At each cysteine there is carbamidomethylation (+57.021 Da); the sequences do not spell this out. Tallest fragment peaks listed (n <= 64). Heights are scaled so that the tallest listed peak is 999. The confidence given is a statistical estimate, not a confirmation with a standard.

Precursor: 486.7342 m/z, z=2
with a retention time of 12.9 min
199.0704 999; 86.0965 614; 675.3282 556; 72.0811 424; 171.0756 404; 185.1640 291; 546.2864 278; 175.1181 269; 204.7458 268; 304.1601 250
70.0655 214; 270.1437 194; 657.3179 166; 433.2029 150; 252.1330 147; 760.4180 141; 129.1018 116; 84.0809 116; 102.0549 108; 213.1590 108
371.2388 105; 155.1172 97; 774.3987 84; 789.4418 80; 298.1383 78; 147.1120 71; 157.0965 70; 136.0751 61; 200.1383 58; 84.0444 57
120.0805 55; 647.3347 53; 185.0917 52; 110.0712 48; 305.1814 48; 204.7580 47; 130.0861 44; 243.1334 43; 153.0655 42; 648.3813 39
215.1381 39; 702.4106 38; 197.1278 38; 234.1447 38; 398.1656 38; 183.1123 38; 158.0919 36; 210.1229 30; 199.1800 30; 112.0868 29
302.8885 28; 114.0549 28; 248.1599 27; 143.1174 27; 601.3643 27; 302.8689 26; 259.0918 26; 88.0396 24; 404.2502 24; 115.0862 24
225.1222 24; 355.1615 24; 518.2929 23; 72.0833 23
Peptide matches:
  [+26.0157]-DGVEIEER (very likely)
PTMs: an acetaldehyde adduct on the N-terminus
Theoretical neutral mass: 971.4560 Da
Precursor mass error: -2.2 ppm
Bonds covered: 6 of 7
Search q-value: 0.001
Protein: Titin (Ttn, A2ASS6)
Residues: 27615-27622
Organism: Mus musculus
Residues whose order the peaks leave open: D1-G2
Identified fragments:
mz,ion
72.08,immonium V
84.04,immonium E-H2O
86.10,immonium L/I
88.04,immonium D
102.05,immonium E
112.09,immonium R-NH3
114.05,a1
129.10,internal GV-CO
157.10,internal GV
158.09,y1-NH3
171.08,a2
175.12,y1
199.07,b2
215.14,internal EI-CO
225.12,internal EI-H2O
243.13,internal EI
259.09,internal EE
270.14,a3
298.14,b3
304.16,y2
433.20,y3
546.29,y4
657.32,y5-H2O
675.33,y5
774.40,y6

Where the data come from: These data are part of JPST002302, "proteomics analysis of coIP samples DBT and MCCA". Source species: Mus musculus. The digesting enzyme was trypsin. Instrument: Q Exactive; fragmentation: HCD.